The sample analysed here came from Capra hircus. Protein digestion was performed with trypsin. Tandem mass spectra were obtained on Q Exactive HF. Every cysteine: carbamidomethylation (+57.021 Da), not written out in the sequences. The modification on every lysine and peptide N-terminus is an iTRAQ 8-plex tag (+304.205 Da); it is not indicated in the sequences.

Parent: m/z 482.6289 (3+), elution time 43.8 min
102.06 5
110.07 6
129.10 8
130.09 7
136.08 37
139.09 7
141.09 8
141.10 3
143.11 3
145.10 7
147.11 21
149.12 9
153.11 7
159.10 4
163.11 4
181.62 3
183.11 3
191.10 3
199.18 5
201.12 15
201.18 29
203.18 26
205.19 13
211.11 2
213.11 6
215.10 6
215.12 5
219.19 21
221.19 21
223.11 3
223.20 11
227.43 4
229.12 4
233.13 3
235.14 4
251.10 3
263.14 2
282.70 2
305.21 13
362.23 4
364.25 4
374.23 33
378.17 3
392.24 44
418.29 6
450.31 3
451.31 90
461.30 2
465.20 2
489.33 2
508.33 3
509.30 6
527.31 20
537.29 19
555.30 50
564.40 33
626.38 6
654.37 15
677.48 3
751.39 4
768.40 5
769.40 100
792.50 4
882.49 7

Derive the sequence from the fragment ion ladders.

The 3+ precursor at m/z 482.6289 corresponds to a neutral mass of 1444.865 Da.

y series | from C-terminus | start H2O + H+ (19.018):
y1 451.31: +432.29 = K(+304.21)
y2 564.40: +113.09 = L/I
y3 677.48: +113.08 = L/I
y4 792.50: +115.02 = D
Delta (MH+ - last y): 653.37 = a stretch that the mass alone does not identify

b ladder from the N-terminus, baseline proton = 1.007:
b1 392.24: +391.23 = S with the terminal +304.21
b2 555.30: +163.06 = Y
b3 654.37: +99.07 = V
b4 769.40: +115.03 = D
b5 882.49: +113.09 = L/I
How far from the last b ion to MH+ minus water? 545.37 = a gap that may be K(+304.21) + L/I (this step gives no order)

It matches SYVDLLK, which is 1444.875 Da by calculation. The mass differences alone cannot distinguish L from I.

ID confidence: near certain, 99%
What each peak is: y1 at 451.31, y2 at 564.40, y2 2+ at 282.70, y3 at 677.48, y4 at 792.50, b1 at 392.24, b2 at 555.30, b3 at 654.37, b4 at 769.40, b5 at 882.49, b2-H2O at 537.29, b4-H2O at 751.39, a1 at 364.25, a2 at 527.31, a3 at 626.38, VD internal at 215.10, imm(Y) at 136.08, whole tag at 305.21